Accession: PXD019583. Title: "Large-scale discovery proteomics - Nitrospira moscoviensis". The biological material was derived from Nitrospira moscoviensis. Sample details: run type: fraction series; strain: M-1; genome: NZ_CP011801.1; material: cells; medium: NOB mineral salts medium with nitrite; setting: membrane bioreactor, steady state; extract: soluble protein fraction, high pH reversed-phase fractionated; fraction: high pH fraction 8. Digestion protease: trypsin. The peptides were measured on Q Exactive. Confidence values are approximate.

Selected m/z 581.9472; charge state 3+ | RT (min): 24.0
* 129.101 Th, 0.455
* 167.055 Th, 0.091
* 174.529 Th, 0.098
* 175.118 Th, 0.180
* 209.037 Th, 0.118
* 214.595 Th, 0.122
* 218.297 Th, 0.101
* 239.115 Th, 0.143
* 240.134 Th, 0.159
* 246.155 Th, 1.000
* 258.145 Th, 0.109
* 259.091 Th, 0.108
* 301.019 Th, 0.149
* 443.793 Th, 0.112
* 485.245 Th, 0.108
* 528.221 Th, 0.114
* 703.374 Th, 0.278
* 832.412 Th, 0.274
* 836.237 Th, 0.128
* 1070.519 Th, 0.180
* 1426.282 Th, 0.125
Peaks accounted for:
* 175.118 = y(1)
* 246.155 = y(2)
* 703.374 = y(6)
* 832.412 = y(7)
* 485.245 = y(8)^2
* 1070.519 = y(9)
* 258.145 = b(2)
* 240.134 = b(2)-18
* 239.115 = int TH
* 259.091 = int EE
Best candidate: KEEMGVTHETQLDAR, 0.99
Mods: none
Error: -3.4 ppm
Share of listed intensity explained: 61%
Bond coverage: 7 of 14
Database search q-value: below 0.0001
Protein's organism: Nitrospira moscoviensis